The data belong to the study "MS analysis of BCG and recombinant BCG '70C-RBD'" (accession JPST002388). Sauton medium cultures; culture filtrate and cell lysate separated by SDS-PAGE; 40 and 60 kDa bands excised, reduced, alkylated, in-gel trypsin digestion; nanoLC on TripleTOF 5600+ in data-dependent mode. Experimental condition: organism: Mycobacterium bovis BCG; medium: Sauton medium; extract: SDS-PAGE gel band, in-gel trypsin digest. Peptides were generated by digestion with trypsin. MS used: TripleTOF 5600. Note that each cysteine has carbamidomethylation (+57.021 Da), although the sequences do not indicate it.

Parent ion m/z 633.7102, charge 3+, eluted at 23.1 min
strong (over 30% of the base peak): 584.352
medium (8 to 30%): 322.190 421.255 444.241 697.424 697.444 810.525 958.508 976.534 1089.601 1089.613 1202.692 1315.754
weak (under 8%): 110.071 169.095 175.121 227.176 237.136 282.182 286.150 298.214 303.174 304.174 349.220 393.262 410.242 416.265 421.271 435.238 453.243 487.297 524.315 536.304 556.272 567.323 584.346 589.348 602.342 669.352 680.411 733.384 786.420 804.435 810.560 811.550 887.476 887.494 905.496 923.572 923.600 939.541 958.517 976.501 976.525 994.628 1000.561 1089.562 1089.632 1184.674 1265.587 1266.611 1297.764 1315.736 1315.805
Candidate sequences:
1. ALHVPAGSATALLLPALQR [0.99]
Modified residues: none | Elemental formula: C86H147N25O23 | Mass error: -0.7 ppm | Bonds covered: 13 of 18 | Neutral mass: 1898.109 Da | Order not fixed by the main ion series: A1-H3, P5-A6, G7-A9
Fragment matches: {"y(5)": 584.352, "y(7)": 810.525, "y(6)": 697.444, "b(13)": 1202.692, "b(3)": 322.190, "b(11)-18": 958.508, "b(14)": 1315.754, "b(12)": 1089.601, "b(10)-18^2": 444.241, "b(4)": 421.255, "y(8)": 923.600, "b(10)-18": 887.476, "b(10)": 905.496, "b(11)": 976.525, "b(13)-18": 1184.674, "y(5)-17": 567.323, "y(4)": 487.297, "b(12)-18^2": 536.304, "b(3)-18": 304.174, "y(9)": 994.628, "int LPA": 282.182, "y(3)": 416.265, "b(10)^2": 453.243, "int PALQ": 410.242, "b(9)-18": 786.420, "y(6)-17": 680.411, "b(14)-18": 1297.764, "int LL": 227.176, "a(4)": 393.262, "Imm-H": 110.071, "y(1)": 175.121, "b(9)": 804.435, "int HV": 237.136, "int ALL": 298.214, "y(2)-17": 286.150, "b(6)": 589.348, "y(2)": 303.174, "y(6)^2": 349.220}